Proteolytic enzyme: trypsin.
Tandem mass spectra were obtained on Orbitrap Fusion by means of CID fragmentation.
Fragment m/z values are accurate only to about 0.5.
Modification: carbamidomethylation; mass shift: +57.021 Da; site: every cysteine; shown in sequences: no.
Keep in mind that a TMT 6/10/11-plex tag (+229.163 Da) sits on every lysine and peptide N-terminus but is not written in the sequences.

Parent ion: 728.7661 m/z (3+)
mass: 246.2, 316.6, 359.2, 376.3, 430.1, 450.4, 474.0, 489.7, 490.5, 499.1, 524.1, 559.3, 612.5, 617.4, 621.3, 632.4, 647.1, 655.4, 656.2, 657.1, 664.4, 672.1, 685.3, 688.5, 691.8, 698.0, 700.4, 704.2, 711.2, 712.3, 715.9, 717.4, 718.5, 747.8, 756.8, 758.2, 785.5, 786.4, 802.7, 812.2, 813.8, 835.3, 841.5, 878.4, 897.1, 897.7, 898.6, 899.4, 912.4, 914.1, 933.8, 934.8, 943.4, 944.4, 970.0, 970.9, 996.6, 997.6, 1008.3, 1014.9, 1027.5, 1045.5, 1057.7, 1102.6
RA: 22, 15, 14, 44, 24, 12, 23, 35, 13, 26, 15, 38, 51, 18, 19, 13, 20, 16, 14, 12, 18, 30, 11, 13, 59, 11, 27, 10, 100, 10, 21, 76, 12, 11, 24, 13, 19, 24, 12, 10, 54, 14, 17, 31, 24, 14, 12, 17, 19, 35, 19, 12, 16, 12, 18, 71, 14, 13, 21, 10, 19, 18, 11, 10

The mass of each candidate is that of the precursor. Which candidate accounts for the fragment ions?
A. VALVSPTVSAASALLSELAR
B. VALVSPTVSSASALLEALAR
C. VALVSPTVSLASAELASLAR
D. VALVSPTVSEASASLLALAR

Candidate B.

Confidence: 99%
What each peak is: 246.2 -> y(2)+ | 359.2 -> y(3)+ | 430.1 -> y(4)+ | 559.3 -> y(5)+ | 672.1 -> y(6)+ | 785.5 -> y(7)+ | 943.4 -> y(9)+ | 897.7 -> b(7)+ | 996.6 -> b(8)+ | 621.3 -> b(11)++ | 700.4 -> b(13)++ | 756.8 -> b(14)++ | 813.8 -> b(15)++ | 878.4 -> b(16)++ | 970.0 -> b(18)++ | 655.4 -> y(6)-NH3+ | 612.5 -> b(4)+ or b(11)-H2O++ | 944.4 -> y(9)+ isotope